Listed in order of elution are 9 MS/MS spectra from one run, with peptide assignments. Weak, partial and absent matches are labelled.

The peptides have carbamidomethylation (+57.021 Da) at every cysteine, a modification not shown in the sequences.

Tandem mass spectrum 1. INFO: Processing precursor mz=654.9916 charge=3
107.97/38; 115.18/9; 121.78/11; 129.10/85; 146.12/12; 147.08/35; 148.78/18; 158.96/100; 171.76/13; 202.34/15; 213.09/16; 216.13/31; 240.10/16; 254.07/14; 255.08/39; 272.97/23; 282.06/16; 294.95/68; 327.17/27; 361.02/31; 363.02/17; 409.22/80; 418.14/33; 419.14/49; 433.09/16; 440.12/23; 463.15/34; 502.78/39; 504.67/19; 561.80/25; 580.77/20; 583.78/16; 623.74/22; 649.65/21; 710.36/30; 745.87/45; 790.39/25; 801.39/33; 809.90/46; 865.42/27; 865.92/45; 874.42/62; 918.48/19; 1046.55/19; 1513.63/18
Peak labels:
147.08: y1 +Q
790.39: y8
918.48: y9 +K
1046.55: y10 +Q
710.36: y15^2+
745.87: y16^2+ +A
809.90: y17^2+ +Q
874.42: y18^2+ +E
216.13: b2 +SK
801.39: y17-NH3^2+
327.17: b3-H2O
Ranked matches: {"SKEQASASGAQKGRTQGGSQ": 0.90}
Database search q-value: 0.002
Source protein: Semenogelin-2 (SEMG2, Q02383)
Observed mass: 1961.953 Da
Specificity: one end was not made by the enzyme
Order not shown by the fragments: S1-K2, S6-A10, G13-S19

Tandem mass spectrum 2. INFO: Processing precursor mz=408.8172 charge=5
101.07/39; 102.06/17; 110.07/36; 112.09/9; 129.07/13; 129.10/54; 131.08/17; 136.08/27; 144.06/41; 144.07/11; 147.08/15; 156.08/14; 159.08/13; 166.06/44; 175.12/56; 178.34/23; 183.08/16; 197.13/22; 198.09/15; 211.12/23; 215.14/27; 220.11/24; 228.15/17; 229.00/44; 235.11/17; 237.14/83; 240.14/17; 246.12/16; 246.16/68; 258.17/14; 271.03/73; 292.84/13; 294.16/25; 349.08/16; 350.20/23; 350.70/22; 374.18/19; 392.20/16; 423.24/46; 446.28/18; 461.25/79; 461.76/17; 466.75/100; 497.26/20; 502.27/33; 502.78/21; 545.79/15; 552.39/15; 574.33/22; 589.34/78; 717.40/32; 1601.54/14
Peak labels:
147.08: y1 +Q
461.25: y4 +GRT
589.34: y5 +K
717.40: y6 +Q
423.24: y8^2+ +GA
466.75: y9^2+ +S
502.27: y10^2+ +A
545.79: y11^2+ +S
237.14: b2 +VH
294.16: b3 +G
129.07: y1-H2O
350.20: y6-H2O^2+
350.70: y6-NH3^2+
101.07: imm. Q
102.06: imm. E
110.07: imm. H
112.09: imm. R-NH3
Ranked matches: {"VHGLSKEQASASGAQKGRTQ": 0.99}
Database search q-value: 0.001
Source protein: Semenogelin-2 (SEMG2, Q02383)
Observed mass: 2039.050 Da
Specificity: one end was not made by the enzyme
Order not shown by the fragments: V1-H2, L4-A9, G13-A14, G17-T19

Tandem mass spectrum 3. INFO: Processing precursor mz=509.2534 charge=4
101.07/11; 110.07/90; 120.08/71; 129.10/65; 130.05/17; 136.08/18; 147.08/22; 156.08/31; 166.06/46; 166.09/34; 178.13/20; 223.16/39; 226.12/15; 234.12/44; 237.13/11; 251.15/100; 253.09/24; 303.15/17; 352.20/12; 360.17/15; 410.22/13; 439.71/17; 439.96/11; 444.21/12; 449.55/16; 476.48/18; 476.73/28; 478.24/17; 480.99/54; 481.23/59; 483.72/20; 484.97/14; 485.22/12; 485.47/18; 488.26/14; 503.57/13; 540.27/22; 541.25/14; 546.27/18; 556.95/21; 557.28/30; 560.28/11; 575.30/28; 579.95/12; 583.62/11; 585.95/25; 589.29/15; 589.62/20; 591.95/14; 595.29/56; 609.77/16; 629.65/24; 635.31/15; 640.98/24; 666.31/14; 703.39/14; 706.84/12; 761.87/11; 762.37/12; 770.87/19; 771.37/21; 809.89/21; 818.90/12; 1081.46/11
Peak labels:
166.09: y1 +F
303.15: y2 +H
360.17: y3 +G
488.26: y4 +K
575.30: y5 +S
703.39: y6 +K
352.20: y6^2+
478.24: y8^2+ +HD
706.84: y12^2+
770.87: y13^2+ +Q
556.95: y14^3+ +K
595.29: y15^3+ +N[Deamidated]
640.98: y16^3+ +H
480.99: y16^4+
251.15: b2 +LH
540.27: b9^2+
666.31: b11^2+ +HD
557.28: y5-H2O
761.87: y13-H2O^2+
762.37: y13-NH3^2+
223.16: a2
253.09: internal HN[Deamidated]
410.22: internal SKGH
101.07: imm. Q
110.07: imm. H
120.08: imm. F
481.23: y16^4+ isotope
771.37: y13^2+ isotope
Ranked matches: {"LHN[Deamidated]KQEGRDHDKSKGHF": 0.60, "LHNKQ[Deamidated]EGRDHDKSKGHF": 0.40}
Source protein: Semenogelin-1 (SEMG1, P04279)
Observed mass: 2032.984 Da

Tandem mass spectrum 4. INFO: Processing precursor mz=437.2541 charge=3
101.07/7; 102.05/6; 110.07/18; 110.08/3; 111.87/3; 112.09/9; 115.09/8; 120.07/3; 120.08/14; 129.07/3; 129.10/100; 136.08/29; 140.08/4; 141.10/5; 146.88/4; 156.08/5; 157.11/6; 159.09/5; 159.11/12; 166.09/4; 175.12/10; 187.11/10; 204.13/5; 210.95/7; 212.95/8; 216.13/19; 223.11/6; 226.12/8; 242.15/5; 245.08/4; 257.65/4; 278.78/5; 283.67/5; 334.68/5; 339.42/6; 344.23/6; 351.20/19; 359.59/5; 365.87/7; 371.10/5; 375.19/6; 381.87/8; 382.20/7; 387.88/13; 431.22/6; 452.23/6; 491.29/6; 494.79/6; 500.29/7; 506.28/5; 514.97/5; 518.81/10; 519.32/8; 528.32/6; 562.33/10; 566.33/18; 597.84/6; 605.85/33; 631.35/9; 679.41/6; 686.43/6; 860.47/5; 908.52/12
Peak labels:
166.09: y1 +F
223.11: y2 +G
351.20: y3 +K
566.33: y5 +SK
283.67: y5^2+
679.41: y6 +I
908.52: y9 +GAT
518.81: y10^2+ +K
562.33: y11^2+ +S
605.85: y12^2+ +S
187.11: b2 +VS
631.35: b7
159.11: a2
120.08: imm. F
Ranked matches: {"VSSKGATISKKGF": 0.99}
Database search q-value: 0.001
Source protein: Histone H2B type 1-A (H2BC1, Q96A08)
Observed mass: 1308.740 Da
Specificity: one end was not made by the enzyme
Order not shown by the fragments: G5-T7, S9-K10

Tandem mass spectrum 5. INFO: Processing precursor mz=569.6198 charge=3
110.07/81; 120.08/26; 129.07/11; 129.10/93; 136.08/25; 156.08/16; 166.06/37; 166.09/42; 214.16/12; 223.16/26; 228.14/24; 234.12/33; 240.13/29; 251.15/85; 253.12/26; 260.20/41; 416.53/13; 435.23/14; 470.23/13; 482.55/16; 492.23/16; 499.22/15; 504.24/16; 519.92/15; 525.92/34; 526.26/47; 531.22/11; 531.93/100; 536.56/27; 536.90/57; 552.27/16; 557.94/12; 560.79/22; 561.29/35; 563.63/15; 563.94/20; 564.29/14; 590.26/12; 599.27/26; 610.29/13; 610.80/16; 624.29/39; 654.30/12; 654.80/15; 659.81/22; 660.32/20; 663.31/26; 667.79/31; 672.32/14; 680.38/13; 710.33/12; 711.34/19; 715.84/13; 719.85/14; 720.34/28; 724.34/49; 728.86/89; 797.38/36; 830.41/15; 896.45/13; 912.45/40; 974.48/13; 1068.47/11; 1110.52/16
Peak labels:
260.20: y2 +KL
728.86: y12^2+
797.38: y13^2+ +H
531.93: y13^3+
251.15: b2 +LH
1110.52: b9
624.29: b10^2+ +H
659.81: b11^2+ +A
724.34: b12^2+ +E
470.23: y8-NH3^2+
1068.47: y9-NH3
719.85: y12-H2O^2+
720.34: y12-NH3^2+
223.16: a2
563.63: precursor-H2O^3+
563.94: precursor-NH3^3+
110.07: imm. H
Ranked matches: {"LHQSREETEHAEKL": 0.90}
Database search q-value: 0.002
Source protein: Ferritin, mitochondrial (FTMT, Q8N4E7)
Observed mass: 1705.838 Da
Order not shown by the fragments: Q3-E9, K13-L14

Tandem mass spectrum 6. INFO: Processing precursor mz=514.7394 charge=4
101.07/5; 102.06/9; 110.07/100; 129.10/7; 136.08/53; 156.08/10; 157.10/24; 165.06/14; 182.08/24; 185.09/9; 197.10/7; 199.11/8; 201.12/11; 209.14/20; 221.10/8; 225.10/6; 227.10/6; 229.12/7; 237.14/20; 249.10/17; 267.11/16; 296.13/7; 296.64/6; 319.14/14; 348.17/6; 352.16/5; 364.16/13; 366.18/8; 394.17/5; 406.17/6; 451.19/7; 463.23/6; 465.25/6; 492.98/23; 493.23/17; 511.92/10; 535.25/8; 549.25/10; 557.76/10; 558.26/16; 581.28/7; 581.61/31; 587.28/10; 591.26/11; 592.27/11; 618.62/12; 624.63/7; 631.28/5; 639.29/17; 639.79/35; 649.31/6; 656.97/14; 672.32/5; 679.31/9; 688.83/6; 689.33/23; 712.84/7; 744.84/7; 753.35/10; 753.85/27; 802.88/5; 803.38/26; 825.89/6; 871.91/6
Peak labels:
182.08: y1 +Y
319.14: y2 +H
406.17: y3 +S
591.26: y5 +GQ
296.13: y5^2+
493.23: y8^2+ +RTH
557.76: y9^2+ +E
639.29: y10^2+ +Y
688.83: y11^2+ +V
753.35: y12^2+ +E
802.88: y13^2+ +V
581.28: y14^3+ +H
185.09: b2 +SP
451.19: b4 +EH
679.31: b6 +VE
744.84: y12-NH3^2+
157.10: a2
348.17: internal EHV-H2O
364.16: internal PEH
366.18: internal EHV
463.23: internal PEHV
465.25: internal HVEV
101.07: imm. Q
102.06: imm. E
110.07: imm. H
136.08: imm. Y
558.26: y9^2+ isotope
581.61: y14^3+ isotope
639.79: y10^2+ isotope
689.33: y11^2+ isotope
753.85: y12^2+ isotope
803.38: y13^2+ isotope
Ranked matches: {"SPEHVEVYERTHGQSHY at M+1": 0.99}
Source protein: Protamine-2 (PRM2, P04554)
Observed mass: 2054.928 Da (M+1 peak)
Order not shown by the fragments: S1-P2, R10-H12, G13-Q14

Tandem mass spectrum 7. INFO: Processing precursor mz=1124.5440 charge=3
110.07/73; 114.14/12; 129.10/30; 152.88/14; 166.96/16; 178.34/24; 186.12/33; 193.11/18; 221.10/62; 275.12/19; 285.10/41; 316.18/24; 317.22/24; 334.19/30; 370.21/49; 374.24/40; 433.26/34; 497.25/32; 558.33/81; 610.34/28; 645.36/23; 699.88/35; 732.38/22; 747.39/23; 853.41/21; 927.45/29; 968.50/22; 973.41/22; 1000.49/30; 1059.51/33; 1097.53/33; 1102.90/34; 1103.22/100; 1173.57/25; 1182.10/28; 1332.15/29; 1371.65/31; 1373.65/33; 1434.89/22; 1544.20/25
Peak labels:
317.22: y3 +KGL
374.24: y4 +G
558.33: y6 +PS
645.36: y7 +S
1059.51: y11
1371.65: y14 +PSQ
285.10: b2 +HM[Oxidation]
497.25: b4 +IV
610.34: b5 +I
747.39: b6 +H
1000.49: b18^2+
927.45: y10-NH3
221.10: b2-CH4SO
334.19: b3-CH4SO
433.26: b4-CH4SO
370.21: internal PSGK
110.07: imm. H
Ranked matches: {"HM[Oxidation]IVIHHKGGQAHHGTQNPSQDQGNSPSGKGL at M+1": 0.80, "H[Oxidation]MIVIHHKGGQAHHGTQNPSQDQGNSPSGKGL at M+1": 0.10}
Source protein: Semenogelin-2 (SEMG2, Q02383)
Observed mass: 3370.610 Da (M+1 peak)

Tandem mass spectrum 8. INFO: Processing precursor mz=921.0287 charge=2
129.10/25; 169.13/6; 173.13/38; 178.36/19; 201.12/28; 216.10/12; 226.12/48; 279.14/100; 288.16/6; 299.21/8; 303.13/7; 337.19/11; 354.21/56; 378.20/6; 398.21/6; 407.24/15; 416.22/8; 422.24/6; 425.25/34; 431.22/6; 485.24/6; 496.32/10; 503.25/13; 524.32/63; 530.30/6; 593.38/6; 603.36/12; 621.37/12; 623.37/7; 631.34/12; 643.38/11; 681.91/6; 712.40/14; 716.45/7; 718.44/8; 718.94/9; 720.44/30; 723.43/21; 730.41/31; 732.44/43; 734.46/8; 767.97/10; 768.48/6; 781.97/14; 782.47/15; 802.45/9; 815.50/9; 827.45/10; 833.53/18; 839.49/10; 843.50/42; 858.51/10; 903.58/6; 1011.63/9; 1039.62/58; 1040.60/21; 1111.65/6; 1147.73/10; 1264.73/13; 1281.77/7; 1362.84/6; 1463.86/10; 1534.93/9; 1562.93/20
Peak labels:
279.14: y2 +PY
378.20: y3 +V
802.45: y7
1111.65: y10 +LPV
201.12: b2 +SL
288.16: b3 +S
416.22: b4 +Q
503.25: b5 +S
631.34: b6 +K
730.41: b7 +V
843.50: b8 +L
1039.62: b10 +PV
1264.73: b12 +PQ
1463.86: b14 +KA
732.44: b14^2+
1562.93: b15 +V
781.97: b15^2+
398.21: b4-H2O
485.24: b5-H2O
712.40: b7-H2O
723.43: b14-H2O^2+
173.13: a2
815.50: a8
216.10: internal SQ
226.12: internal PQ
299.21: internal KAV
303.13: internal SQS
354.21: internal PQK
422.24: internal PVPQ
425.25: internal PQKA
431.22: internal SQSK
524.32: internal PQKAV
621.37: internal PVPQKA
782.47: b15^2+ isotope
Ranked matches: {"SLSQSKVLPVPQKAVPY": 0.99}
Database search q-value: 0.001
Source protein: Beta-casein (CSN2, P02666)
Observed mass: 1840.043 Da
Order not shown by the fragments: S1-L2, P9-V10, P11-Q12, K13-A14, P16-Y17

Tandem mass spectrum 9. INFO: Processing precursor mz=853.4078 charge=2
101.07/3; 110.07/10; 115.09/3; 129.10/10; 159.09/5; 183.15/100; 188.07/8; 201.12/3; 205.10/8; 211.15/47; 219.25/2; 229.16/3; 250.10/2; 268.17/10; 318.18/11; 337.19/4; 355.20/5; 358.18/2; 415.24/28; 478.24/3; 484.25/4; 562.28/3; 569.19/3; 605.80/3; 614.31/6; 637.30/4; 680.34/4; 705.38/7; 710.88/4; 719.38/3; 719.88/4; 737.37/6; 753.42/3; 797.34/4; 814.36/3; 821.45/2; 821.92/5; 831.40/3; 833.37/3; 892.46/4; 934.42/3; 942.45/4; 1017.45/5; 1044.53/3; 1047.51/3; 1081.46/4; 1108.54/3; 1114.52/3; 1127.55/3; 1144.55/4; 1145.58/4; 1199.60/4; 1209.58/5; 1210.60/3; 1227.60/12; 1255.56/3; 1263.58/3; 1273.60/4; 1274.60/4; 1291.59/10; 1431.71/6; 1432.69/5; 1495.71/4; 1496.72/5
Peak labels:
205.10: y1 +W
318.18: y2 +L
415.24: y3 +P
892.46: y7
1108.54: y9 +SE
211.15: b2 +PI
268.17: b3 +G
355.20: b4 +S
484.25: b5 +E
814.36: b8 +NSE
942.45: b9 +K
1144.55: b11 +TT
1291.59: b12 +M[Oxidation]
337.19: b4-H2O
797.34: b8-NH3
637.30: b12-H2O^2+
183.15: a2
358.18: internal M[Oxidation]PL
159.09: imm. W
Ranked matches: {"PIGSENSEKTTM[Oxidation]PLW": 0.99}
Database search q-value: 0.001
Source protein: Alpha-S1-casein (CSN1S1, P02662)
Observed mass: 1704.801 Da
Specificity: one end was not made by the enzyme
Order not shown by the fragments: P1-I2, S7-E8

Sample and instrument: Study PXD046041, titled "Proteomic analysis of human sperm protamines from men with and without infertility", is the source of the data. The sample was obtained from Homo sapiens. Conditions of this sample: material: sperm; extract: acid-extracted protamines, gel bands of protamine 1 and 2. Proteolysis was carried out with chymotrypsin. The instrument in this experiment was Orbitrap Fusion Lumos.